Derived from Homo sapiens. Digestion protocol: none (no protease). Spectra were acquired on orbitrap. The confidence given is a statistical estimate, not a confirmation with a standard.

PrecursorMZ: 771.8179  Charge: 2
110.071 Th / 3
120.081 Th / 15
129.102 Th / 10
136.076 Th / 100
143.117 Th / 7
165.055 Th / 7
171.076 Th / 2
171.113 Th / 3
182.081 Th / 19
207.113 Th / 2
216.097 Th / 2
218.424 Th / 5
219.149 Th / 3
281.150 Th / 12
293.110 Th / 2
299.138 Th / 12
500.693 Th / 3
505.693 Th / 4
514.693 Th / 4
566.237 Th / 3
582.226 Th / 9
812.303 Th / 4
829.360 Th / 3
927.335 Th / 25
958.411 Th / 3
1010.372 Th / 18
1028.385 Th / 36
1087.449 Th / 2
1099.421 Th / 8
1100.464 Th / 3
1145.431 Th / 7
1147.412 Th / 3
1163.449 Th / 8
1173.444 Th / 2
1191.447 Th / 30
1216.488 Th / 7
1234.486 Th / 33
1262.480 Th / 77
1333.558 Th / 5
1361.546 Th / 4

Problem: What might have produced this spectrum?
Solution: YMDRMDDTYAVY (0.99)

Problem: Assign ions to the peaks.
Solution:
| m/z | ion |
|---|---|
| 136.076 | imm. Y |
| 143.117 | internal-AV-CO |
| 171.113 | internal-AV |
| 182.081 | y1 |
| 281.150 | y2 |
| 505.693 | b8-H2O++ |
| 514.693 | b8++ |
| 566.237 | b4 |
| 812.303 | b6 |
| 927.335 | b7 |
| 1010.372 | b8-H2O |
| 1028.385 | b8 |
| 1163.449 | a9 |
| 1173.444 | b9-H2O |
| 1191.447 | b9 |
| 1234.486 | a10 |
| 1262.480 | b10 |
| 1333.558 | a11 |
| 1361.546 | b11 |

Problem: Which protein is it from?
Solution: Mucolipin-3 (MCOLN3, Q8TDD5), residues 106 to 117.

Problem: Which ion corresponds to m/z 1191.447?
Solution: The m/z 1191.447 peak is b9, meaning the first 9 residues (YMDRMDDTY), charge 1+.

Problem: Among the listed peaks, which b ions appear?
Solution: b4, b6, b7, b8, b9, b10 and b11.

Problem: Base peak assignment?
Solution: mz=136.076; ion=imm. Y; description=the immonium ion of tyrosine